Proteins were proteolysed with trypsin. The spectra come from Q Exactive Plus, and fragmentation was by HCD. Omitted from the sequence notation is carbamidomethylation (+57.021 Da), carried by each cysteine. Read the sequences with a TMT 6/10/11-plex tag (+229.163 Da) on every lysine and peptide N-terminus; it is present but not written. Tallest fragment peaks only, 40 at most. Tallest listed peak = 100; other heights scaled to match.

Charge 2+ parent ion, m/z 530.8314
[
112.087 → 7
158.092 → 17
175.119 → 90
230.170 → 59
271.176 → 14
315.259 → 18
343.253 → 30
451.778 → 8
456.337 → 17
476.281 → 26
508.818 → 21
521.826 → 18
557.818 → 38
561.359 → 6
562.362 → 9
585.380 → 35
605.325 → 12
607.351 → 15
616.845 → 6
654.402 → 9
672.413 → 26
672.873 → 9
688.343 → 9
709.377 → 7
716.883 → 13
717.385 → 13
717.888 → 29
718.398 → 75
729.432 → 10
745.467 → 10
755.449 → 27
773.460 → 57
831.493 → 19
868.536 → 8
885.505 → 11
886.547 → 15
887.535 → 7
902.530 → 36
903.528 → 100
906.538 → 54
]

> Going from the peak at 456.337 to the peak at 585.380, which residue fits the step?
A difference of 129.043 is observed; it matches glutamate (E), residue mass 129.043.

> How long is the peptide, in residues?
7 residues.

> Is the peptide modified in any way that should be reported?
No, nothing to report.

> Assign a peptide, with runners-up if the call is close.
IIESTLR
Probability correct: 0.99

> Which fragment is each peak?
175.12 y1, 230.17 intact tag, 773.46 b5, 585.38 b3, 343.25 b1, 755.45 b5-H2O, 672.41 b4, 476.28 y4, 315.26 a1, 521.83 precursor-H2O++, 158.09 y1-NH3, 456.34 b2, 886.55 b6, 271.18 y2-NH3, 605.33 y5, 745.47 a5, 654.40 b4-H2O, 868.54 b6-H2O, 112.09 imm. R-NH3

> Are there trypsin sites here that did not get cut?
No missed cleavages.

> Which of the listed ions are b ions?
b1, b2, b3, b4, b5 and b6.

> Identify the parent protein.
homocitrate synthase (CTHT_0044760, G0S969, Chaetomium thermophilum), residues 41 to 47.